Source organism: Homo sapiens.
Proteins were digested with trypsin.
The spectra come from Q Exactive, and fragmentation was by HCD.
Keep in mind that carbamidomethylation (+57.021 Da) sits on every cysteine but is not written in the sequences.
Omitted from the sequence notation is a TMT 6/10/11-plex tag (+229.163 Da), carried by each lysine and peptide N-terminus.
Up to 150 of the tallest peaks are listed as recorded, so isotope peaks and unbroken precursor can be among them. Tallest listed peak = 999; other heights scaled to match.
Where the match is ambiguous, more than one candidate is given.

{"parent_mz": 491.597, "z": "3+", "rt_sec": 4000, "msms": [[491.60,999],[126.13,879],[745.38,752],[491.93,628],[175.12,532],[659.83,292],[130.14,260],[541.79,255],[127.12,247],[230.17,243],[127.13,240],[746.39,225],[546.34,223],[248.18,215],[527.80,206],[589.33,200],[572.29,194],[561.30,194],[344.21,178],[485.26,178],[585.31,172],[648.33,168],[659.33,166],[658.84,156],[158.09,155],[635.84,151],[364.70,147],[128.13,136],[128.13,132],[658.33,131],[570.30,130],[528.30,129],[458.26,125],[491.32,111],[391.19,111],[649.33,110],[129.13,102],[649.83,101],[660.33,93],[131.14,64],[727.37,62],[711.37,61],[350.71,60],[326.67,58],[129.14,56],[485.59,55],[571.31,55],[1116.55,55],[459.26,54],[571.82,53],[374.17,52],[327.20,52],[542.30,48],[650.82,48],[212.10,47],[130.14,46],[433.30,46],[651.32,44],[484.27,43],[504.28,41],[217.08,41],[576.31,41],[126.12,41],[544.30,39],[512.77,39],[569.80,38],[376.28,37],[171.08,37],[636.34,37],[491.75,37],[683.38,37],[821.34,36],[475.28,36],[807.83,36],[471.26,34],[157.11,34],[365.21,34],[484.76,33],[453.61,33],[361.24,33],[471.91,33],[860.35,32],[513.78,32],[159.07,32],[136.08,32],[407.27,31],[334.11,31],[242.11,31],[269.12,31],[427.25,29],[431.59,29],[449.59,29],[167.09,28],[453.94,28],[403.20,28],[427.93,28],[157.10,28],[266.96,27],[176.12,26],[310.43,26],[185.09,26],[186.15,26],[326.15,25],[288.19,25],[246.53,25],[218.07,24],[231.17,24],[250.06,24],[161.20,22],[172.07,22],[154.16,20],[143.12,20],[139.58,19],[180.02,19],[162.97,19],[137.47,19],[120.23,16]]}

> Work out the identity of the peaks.
y1 at 175.12 | y3 at 391.19 | y4 at 504.28 | y5 at 561.30 | y6 at 648.33 | y7 at 745.38 | b1 at 344.21 | b2 at 458.26 | b3 at 572.29 | b4^2+ at 364.70 | b7^2+ at 485.26 | b8^2+ at 541.79 | b9^2+ at 585.31 | y1-H2O at 157.11 | y1-NH3 at 158.09 | y3-NH3 at 374.17 | y7-H2O at 727.37 | b4-NH3 at 711.37 | b9-H2O^2+ at 576.31 | a3 at 544.30 | parent^3+ at 491.60 | internal PS-CO at 157.10 | internal PS at 185.09 | internal SE at 217.08 | internal PSG at 242.11 | cleaved tag at 230.17 | reporter ion at 126.12 | reporter ion at 126.13 | reporter ion at 127.12 | reporter ion at 127.13 | reporter ion at 128.13 | reporter ion at 128.13 | reporter ion at 129.13 | reporter ion at 129.14 | reporter ion at 130.14 | reporter ion at 130.14 | reporter ion at 131.14 | y1 13C at 176.12 | cleaved tag 13C at 231.17 | b4^2+ 13C at 365.21 | b2 13C at 459.26 | parent^3+ 13C at 491.93 | b8^2+ 13C at 542.30 | y6 13C at 649.33 | y7 13C at 746.39

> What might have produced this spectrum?
#1 NNNRPSGISER	0.99

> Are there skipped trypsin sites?
The peptide contains none.

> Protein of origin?
Immunoglobulin lambda variable 10-54 (IGLV10-54, A0A075B6I4), residues 71 to 81.

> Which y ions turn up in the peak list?
y1, y3, y4, y5, y6 and y7.